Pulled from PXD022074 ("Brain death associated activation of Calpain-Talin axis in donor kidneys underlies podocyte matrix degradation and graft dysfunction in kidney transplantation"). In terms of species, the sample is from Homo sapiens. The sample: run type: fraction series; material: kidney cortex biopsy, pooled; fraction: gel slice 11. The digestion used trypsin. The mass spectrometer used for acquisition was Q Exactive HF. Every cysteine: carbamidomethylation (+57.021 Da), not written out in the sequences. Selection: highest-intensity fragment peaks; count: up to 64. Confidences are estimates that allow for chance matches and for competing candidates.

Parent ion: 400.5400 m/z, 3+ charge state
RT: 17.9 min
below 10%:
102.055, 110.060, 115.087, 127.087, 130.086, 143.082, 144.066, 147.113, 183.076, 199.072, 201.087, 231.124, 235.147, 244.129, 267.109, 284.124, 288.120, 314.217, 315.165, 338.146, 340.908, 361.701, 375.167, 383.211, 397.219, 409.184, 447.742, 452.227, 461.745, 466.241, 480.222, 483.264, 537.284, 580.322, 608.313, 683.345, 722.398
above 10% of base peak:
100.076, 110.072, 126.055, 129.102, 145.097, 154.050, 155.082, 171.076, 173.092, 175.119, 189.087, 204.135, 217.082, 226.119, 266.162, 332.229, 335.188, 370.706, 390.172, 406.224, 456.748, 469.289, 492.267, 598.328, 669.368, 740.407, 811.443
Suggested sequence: SEATAAAEHKGK
ID confidence: 99%
Error: +3.3 ppm; Intensity explained: 77%; Backbone bonds with an ion: 10 of 11; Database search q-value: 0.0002; Protein's organism: Homo sapiens; Precursor neutral mass: 1198.598 Da; Residues the ladder does not order: S1-E2
Fragment ions: 147.113 y1 +K, 204.135 y2 +G, 332.229 y3 +K, 469.289 y4 +H, 235.147 y4²⁺, 598.328 y5 +E, 669.368 y6 +A, 335.188 y6²⁺, 740.407 y7 +A, 370.706 y7²⁺, 811.443 y8 +A, 406.224 y8²⁺, 456.748 y9²⁺ +T, 492.267 y10²⁺ +A, 217.082 b2 +SE, 288.120 b3 +A, 129.102 y1-H2O, 130.086 y1-NH3, 314.217 y3-H2O, 580.322 y5-H2O, 722.398 y7-H2O, 361.701 y7-H2O²⁺, 397.219 y8-H2O²⁺, 447.742 y9-H2O²⁺, 483.264 y10-H2O²⁺, 199.072 b2-H2O, 189.087 a2, 115.087 AA-CO internal, 143.082 AA internal, 145.097 AT-CO internal, 155.082 AT-H2O internal, 173.092 AT internal, 183.076 EA-H2O internal, 201.087 EA internal, 226.119 ATA-H2O internal, 244.129 ATA internal, 266.162 HK internal, 267.109 EH internal, 315.165 ATAA internal, 338.146 AEH internal, 409.184 AAEH internal, 452.227 EHKG internal, 466.241 AEHK internal, 102.055 imm(E), 110.072 imm(H)